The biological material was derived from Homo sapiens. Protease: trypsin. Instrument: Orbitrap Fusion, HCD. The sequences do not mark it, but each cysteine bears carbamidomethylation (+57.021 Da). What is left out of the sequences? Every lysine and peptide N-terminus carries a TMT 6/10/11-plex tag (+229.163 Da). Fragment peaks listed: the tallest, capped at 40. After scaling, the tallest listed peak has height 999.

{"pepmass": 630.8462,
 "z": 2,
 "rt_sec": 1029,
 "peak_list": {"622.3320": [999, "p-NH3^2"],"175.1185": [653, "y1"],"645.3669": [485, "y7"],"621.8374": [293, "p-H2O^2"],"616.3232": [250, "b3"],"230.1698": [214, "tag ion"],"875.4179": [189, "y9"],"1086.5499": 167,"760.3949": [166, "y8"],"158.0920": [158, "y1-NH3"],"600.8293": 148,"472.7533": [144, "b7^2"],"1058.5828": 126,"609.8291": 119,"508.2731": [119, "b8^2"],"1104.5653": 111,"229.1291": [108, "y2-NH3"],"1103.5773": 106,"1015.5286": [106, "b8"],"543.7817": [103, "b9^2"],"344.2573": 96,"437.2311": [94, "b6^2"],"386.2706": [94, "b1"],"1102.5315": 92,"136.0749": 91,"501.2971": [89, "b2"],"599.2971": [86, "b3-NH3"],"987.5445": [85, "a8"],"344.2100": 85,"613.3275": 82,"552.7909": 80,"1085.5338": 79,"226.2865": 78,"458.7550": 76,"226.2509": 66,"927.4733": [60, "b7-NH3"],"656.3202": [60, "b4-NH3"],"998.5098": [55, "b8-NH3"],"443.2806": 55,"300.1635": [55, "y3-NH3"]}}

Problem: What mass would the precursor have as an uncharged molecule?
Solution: 1259.678 Da [(m/z − 1.00728) × 2].

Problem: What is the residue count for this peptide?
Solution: 10 amino acid residues.

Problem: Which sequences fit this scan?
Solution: RDDGLSAAAR
Probability correct: 99%

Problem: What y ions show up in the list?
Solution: y1, y7, y8 and y9.

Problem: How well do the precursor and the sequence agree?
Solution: The error is -0.5 ppm relative to the theoretical m/z of 630.8465.

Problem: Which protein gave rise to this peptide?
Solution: Small EDRK-rich factor 2 (SERF2, P84101), residues 27 to 36.